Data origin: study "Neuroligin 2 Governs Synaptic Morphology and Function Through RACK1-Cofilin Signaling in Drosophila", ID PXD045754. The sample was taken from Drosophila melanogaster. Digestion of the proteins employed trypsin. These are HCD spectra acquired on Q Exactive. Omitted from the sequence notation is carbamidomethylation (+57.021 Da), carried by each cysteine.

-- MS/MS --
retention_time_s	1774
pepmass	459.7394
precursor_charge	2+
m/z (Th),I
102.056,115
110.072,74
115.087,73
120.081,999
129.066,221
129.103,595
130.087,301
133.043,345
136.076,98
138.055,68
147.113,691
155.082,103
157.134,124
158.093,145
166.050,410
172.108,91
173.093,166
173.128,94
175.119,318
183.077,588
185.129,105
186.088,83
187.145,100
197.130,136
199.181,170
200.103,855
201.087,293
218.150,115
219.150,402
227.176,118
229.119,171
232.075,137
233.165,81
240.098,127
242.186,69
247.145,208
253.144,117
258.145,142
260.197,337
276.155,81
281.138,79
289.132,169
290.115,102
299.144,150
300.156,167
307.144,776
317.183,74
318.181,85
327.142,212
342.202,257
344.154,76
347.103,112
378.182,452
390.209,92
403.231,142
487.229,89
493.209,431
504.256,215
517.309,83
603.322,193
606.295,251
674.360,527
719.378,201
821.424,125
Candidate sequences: {"AQLLDACK": 0.99}
Molecular formula: C38H67N11O13S; Calculated mass: 917.4641 Da; Intensity explained: 44%; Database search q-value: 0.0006; Residues the ladder does not order: A1-Q2
Peak assignments:
ion	m/z
y1-H2O+	129.103
y1-NH3+	130.087
immonium C(cam)	133.043
y1+	147.113
a2+	172.108
b2-NH3+	183.077
b2+	200.103
y2-H2O+	289.132
y2-NH3+	290.115
internal LDA	300.156
y2+	307.144
internal LLD	342.202
internal DAC	347.103
y3+	378.182
y4+	493.209
y5+	606.295
y6+	719.378